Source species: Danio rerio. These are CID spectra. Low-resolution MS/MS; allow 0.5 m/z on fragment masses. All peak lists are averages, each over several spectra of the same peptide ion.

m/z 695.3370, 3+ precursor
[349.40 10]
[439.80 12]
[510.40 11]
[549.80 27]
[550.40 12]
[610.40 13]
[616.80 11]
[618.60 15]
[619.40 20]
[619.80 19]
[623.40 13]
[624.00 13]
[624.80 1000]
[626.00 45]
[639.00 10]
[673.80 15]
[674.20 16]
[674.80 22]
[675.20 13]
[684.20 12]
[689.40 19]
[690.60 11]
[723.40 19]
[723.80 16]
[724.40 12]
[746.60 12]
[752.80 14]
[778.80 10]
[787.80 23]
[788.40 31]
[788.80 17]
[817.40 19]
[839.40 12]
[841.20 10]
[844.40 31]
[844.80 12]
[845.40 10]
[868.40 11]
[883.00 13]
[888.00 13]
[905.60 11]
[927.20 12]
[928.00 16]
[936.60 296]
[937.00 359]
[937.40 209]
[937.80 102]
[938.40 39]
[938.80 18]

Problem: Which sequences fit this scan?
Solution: VLPSLEVTM(ox)GYERDESSR
Probability: 0.99

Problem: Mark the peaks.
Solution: 549.80 y9²⁺; 624.80 y16³⁺; 787.80 y13²⁺; 844.40 y14²⁺; 936.60 y16²⁺

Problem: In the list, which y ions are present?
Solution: y9, y13, y14 and y16.

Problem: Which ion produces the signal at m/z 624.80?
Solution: The peak at m/z 624.80 comes from y16³⁺, that is, the last 16 residues (PSLEVTMGYERDESSR), charge 3+.